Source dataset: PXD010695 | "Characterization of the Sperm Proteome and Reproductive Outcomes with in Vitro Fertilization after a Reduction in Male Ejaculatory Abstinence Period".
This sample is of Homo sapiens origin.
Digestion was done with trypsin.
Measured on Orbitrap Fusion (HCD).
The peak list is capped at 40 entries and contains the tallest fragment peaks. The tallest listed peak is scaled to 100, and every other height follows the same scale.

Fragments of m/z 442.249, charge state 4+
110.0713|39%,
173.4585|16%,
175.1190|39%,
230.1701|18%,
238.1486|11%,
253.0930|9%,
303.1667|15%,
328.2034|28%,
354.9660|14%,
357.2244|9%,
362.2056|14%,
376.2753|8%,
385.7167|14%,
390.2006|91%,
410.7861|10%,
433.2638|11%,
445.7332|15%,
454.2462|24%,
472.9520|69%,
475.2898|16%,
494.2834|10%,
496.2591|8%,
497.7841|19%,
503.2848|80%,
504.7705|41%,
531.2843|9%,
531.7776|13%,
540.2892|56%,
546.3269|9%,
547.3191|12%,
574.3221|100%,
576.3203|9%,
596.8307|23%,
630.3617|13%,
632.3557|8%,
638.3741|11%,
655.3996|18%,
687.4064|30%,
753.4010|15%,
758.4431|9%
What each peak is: y1+ +R (175.1190), y5+ (655.3996), y5++ (328.2034), y6++ +D (385.7167), y7++ +H (454.2462), y7+++ (303.1667), y8++ +T (504.7705), y9++ +A (540.2892), y10++ +L (596.8307), y11++ +A (632.3557), b1+ +[TMT6plex]-C[Carbamidomethyl] (390.2006), b2+ +L (503.2848), b3+ +A (574.3221), b4+ +L (687.4064), b5+ +A (758.4431), y5-NH3+ (638.3741), y6-NH3+ (753.4010), y7-NH3++ (445.7332), y8-NH3++ (496.2591), y9-NH3++ (531.7776), a1+ (362.2056), a2+ (475.2898), a3+ (546.3269), internal HD (253.0930), imm H (110.0713), whole tag (230.1701)
Interpretation: [TMT6plex]-C[Carbamidomethyl]LALATHDNPLRR - 99%
Elemental formula: C72[13C]4H129N24[15N]O21S
Monoisotopic mass: 1764.9620 Da
Intensity explained: 77%
Order not shown by the fragments: N9-R12